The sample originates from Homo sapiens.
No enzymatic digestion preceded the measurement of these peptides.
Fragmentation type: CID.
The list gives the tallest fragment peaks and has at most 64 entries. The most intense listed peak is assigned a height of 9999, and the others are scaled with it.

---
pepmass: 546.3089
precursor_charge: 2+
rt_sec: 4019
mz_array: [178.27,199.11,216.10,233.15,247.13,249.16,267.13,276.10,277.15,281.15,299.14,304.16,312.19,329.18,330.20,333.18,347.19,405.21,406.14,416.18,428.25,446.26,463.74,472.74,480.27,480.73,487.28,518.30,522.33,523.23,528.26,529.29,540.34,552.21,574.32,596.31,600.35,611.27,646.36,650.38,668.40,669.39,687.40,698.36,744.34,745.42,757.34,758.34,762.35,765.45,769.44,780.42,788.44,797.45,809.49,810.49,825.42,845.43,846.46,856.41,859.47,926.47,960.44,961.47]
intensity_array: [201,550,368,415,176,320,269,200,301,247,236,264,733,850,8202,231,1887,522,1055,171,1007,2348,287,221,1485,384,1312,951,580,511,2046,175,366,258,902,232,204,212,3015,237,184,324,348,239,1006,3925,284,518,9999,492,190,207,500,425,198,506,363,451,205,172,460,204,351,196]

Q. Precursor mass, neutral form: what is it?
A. Mass (neutral) 1090.603 Da, computed as (m/z − 1.00728) × 2.

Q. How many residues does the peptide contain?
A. Residue count: 9.

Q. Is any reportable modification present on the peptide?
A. None to report.

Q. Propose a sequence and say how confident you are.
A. LYQLQVNTL (almost certain)

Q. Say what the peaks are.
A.
* 233.15 = y2 +TL
* 347.19 = y3 +N
* 446.26 = y4 +V
* 574.32 = y5 +Q
* 687.40 = y6 +L
* 277.15 = b2 +LY
* 405.21 = b3 +Q
* 518.30 = b4 +L
* 646.36 = b5 +Q
* 745.42 = b6 +V
* 859.47 = b7 +N
* 329.18 = y3-H2O
* 428.25 = y4-H2O
* 669.39 = y6-H2O
* 797.45 = y7-H2O
* 249.16 = a2

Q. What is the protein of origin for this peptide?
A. Histone deacetylase complex subunit SAP30 (SAP30, O75446), residues 150 to 158.

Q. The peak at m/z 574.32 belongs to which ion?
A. The identity of the m/z 574.32 peak is y5: the last 5 residues (QVNTL), charge 1+.

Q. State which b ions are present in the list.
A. b2, b3, b4, b5, b6 and b7.